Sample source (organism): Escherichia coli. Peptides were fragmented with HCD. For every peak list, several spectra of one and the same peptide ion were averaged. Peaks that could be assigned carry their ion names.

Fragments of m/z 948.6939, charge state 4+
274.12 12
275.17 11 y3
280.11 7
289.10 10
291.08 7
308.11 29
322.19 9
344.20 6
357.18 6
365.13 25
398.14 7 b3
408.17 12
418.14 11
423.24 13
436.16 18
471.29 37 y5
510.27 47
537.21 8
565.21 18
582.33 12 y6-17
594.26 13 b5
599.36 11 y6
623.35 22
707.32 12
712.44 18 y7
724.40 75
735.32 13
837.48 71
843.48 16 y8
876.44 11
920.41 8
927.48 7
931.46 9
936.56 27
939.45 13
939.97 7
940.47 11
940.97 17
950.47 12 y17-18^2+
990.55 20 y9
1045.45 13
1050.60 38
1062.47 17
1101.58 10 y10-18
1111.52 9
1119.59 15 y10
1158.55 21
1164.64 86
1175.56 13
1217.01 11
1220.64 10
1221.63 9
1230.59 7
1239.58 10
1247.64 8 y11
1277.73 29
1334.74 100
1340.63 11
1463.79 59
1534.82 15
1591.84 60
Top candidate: YSM(+15.99)PVPMM(+15.99)NIINGGEHADNNVDIQEFMIQPVGAK
Certainty: 0.50
Competing matches: YSM(+15.99)PVPM(+15.99)MNIINGGEHADNNVDIQEFMIQPVGAK (confidence 0.40)
The site of the modification is ambiguous.
Protein match: Enolase (eno, P0A6P9)